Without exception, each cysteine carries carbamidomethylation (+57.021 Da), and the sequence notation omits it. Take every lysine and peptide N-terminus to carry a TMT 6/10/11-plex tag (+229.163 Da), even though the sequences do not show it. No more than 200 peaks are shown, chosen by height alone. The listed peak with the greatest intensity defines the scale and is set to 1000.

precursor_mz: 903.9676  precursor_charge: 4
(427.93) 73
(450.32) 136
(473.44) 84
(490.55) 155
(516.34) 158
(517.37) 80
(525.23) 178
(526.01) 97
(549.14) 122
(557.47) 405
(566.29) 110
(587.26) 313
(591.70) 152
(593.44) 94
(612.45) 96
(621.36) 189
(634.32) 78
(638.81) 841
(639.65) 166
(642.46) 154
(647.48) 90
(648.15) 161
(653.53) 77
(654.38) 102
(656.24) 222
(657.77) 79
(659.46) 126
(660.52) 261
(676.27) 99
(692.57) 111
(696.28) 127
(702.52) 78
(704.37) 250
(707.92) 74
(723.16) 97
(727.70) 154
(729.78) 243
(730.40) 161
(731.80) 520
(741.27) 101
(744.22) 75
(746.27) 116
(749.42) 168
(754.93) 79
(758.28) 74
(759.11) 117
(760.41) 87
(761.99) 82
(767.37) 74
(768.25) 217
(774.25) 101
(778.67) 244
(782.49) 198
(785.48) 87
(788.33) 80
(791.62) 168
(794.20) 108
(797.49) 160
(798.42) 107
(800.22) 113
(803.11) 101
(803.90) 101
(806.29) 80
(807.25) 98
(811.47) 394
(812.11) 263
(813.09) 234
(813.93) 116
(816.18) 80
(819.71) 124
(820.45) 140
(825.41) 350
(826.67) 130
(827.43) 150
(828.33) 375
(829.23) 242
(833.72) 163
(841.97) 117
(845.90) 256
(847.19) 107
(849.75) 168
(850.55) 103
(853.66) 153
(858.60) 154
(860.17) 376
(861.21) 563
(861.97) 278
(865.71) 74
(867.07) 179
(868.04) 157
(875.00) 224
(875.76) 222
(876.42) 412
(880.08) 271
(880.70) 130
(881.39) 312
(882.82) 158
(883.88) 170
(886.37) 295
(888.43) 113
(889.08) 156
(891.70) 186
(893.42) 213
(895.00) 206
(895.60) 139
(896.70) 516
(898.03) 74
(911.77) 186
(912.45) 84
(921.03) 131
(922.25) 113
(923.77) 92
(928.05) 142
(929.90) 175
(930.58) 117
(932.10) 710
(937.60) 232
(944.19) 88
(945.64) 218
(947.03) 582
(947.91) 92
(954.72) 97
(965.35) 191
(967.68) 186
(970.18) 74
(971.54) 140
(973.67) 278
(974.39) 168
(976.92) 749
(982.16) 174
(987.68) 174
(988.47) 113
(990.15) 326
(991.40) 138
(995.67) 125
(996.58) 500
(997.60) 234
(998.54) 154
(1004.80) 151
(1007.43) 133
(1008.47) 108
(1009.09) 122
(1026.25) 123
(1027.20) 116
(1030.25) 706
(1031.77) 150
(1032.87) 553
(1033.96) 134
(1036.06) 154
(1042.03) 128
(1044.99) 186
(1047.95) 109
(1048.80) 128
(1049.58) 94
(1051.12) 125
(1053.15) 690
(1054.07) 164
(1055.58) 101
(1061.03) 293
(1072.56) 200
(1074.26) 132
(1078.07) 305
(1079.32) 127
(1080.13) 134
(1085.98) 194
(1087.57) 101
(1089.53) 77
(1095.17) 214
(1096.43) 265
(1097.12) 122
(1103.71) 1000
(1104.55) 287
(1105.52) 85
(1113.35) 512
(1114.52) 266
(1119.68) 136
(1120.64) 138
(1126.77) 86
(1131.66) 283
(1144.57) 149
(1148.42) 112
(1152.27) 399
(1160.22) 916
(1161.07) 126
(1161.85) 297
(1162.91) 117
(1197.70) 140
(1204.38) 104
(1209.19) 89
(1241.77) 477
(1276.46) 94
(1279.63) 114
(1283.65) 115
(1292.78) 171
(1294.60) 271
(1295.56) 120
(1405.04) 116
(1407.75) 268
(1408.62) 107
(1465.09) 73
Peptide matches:
1) ELDPTNMTYITNQAAVYFEKGDYNK (very high, 99%)
PTMs: only the fixed ones
Chemical formula: C154[13C]12H253N34[15N]3O50S
Calculated monoisotopic mass: 3611.8426 Da
Error: -0.4 ppm
Explained intensity: 24%
From protein: Stress-induced-phosphoprotein 1 (STIP1, P31948)
Protein positions: 253-277
Species: Homo sapiens
Interpreted peaks: 1103.71 -> y15++, 1160.22 -> y16++, 932.10 -> y12++, 1053.15 -> y14++, 947.03 -> b15++, 861.21 -> y10++, 896.70 -> y11++, 1241.77 -> y17++, 876.42 -> b13++, 811.47 -> y9++ or b12++, 828.33 -> y17+++, 825.41 -> y5, 587.26 -> b3, 881.39 -> b6-H2O, 1078.07 -> b17++, 1131.66 -> b8, 1294.60 -> b9, 1407.75 -> b10, 1295.56 -> b9 isotope, 1408.62 -> b10 isotope, 785.48 -> b5, 754.93 -> b11++, 702.52 -> y14+++, 653.53 -> y3, 767.37 -> b5-H2O, 1465.09 -> y21++

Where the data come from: The sample analysed here came from Homo sapiens. Sample conditions: fraction: 17. The sample was digested using trypsin. Fragmentation: CID; instrument: Orbitrap Fusion Lumos. Low-resolution MS/MS; allow 0.5 m/z on fragment masses.